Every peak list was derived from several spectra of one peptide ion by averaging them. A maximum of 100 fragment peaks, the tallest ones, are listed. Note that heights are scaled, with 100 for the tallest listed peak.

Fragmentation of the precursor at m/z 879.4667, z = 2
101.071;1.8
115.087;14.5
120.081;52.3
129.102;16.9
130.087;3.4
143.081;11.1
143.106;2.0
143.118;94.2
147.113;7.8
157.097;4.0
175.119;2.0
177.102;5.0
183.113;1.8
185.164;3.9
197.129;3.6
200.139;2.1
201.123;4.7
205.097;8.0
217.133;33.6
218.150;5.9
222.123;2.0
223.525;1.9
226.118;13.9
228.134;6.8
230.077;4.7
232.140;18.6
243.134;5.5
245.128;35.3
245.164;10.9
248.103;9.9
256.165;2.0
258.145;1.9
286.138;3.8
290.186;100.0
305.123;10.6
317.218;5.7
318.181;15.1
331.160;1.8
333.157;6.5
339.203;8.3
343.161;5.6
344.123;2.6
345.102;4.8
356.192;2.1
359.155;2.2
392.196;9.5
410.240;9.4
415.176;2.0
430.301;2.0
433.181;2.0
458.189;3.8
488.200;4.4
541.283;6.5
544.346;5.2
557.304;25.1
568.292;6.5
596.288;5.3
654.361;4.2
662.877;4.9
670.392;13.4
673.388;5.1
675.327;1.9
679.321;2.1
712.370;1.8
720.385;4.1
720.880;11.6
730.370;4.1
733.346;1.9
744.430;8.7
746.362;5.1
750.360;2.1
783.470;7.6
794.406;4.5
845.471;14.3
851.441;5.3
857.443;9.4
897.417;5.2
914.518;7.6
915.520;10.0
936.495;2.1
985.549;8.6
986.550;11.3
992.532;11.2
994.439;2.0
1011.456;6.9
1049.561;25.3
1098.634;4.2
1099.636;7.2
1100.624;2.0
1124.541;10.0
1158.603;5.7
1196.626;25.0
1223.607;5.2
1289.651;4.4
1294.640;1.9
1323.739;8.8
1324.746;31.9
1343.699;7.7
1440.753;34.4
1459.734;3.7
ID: (+57.02)-LFPFFGFTAENIVAK
Reliability: near certain, 99%
Elemental formula: C87H124N18O21
Theoretical neutral mass: 1756.9188 Da
Protein match: Transketolase 2 (tktB, P33570)
Position in protein: 643-657
Protein's organism: Escherichia coli
Residues the ladder does not order: none
Fragment assignments: 290.186 a2, 143.118 a1, 120.081 imm(F), 245.128 internal FP, 1440.753 y13, 217.133 internal FP-CO, 1049.561 y10, 1196.626 y11, 129.102 y1-H2O, 318.181 b2, 845.471 y8, 720.880 y13²⁺, 992.532 y9, 392.196 internal FPF, 744.430 y7, 205.097 internal FG, 147.113 y1, 1343.699 y12, 228.134 internal NI, 218.150 y2, 317.218 y3, 596.288 internal PFFGF, 544.346 y5, 673.388 y6, 177.102 internal FG-CO, 201.123 y2-NH3, 794.406 y14²⁺, 130.087 y1-NH3, 200.139 y2-H2O, 430.301 y4, 712.370 y13-NH3²⁺

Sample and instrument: The sample analysed here came from Escherichia coli. The peptide ions were fragmented by HCD.